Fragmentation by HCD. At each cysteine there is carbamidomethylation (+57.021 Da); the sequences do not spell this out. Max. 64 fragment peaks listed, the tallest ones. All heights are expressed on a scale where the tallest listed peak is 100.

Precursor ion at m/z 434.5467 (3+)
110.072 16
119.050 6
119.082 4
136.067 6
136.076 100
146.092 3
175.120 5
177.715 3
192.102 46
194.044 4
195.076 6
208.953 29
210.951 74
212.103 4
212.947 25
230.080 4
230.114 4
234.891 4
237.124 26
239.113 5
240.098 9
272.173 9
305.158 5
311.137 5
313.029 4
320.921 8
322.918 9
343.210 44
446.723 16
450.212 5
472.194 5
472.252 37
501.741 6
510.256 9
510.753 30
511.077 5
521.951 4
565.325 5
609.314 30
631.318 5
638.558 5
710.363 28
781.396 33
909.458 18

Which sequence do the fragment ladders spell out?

The precursor ion at m/z 434.5467 carries charge 3+, so its neutral mass is 1300.618 Da.

Start at 19.018 (water plus a proton) and follow the y series from the C-terminus:
y1 175.120: +156.102 = R
y2 272.173: +97.053 = P
y3 343.210: +71.037 = A
y4 472.252: +129.042 = E
y5 609.314: +137.062 = H
y6 710.363: +101.049 = T
y7 781.396: +71.033 = A
y8 909.458: +128.062 = Q
What remains between the final y ion and the whole peptide (MH+)? 392.17 = a stretch of undetermined residues

What the steps support is [gap 392.17]QATHEAPR; they leave the rest open.

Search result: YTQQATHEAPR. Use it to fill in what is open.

Gap 392.17 -> YTQ (392.170)
Calculated mass 1300.616 Da; observed 1300.618 Da.

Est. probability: 99%
Explained peaks: {"136.076": "Y immonium", "343.210": "y3+", "472.252": "y4+", "781.396": "y7+", "510.753": "y9-NH3++", "609.314": "y5+", "710.363": "y6+", "237.124": "a2+", "909.458": "y8+", "110.072": "H immonium", "446.723": "y8-NH3++", "272.173": "y2+", "510.256": "y9-H2O++", "305.158": "y5++", "175.120": "y1+", "212.103": "internal-TQ-H2O", "230.114": "internal-TQ"}